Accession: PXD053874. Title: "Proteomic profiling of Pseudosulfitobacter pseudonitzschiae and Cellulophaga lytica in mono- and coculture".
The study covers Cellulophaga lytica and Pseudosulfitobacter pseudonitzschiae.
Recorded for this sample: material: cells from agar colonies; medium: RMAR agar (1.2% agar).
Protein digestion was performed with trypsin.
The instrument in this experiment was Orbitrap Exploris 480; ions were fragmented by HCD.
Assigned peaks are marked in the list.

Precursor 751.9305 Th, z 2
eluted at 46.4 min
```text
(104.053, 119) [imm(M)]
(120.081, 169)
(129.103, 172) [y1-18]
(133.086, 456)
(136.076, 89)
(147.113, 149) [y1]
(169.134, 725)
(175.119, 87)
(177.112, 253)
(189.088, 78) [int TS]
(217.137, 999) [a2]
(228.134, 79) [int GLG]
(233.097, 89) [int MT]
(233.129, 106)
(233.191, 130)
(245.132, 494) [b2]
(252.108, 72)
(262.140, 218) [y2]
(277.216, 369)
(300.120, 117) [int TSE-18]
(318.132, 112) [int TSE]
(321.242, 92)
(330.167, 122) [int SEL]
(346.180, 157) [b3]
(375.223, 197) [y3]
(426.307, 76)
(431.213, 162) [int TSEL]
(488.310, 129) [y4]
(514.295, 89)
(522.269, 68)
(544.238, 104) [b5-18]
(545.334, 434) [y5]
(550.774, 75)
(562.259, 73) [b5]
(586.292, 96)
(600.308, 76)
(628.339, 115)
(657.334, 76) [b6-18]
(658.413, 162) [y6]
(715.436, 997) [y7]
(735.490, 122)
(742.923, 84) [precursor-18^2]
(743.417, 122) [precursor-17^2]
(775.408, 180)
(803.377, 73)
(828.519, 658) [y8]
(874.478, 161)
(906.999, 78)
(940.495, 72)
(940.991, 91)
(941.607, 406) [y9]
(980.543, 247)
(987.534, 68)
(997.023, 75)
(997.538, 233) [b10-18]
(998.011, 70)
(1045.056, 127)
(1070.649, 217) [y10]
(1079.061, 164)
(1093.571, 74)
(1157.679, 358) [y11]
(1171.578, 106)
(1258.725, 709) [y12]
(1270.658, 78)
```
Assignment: LMTSELLGLGLLDK (0.99)
Molecular formula: C67H119N15O21S | Calculated mass: 1501.8426 Da | Precursor mass error: +2.6 ppm | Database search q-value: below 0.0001 | Organism: Cellulophaga lytica | Observed mass: 1501.846 Da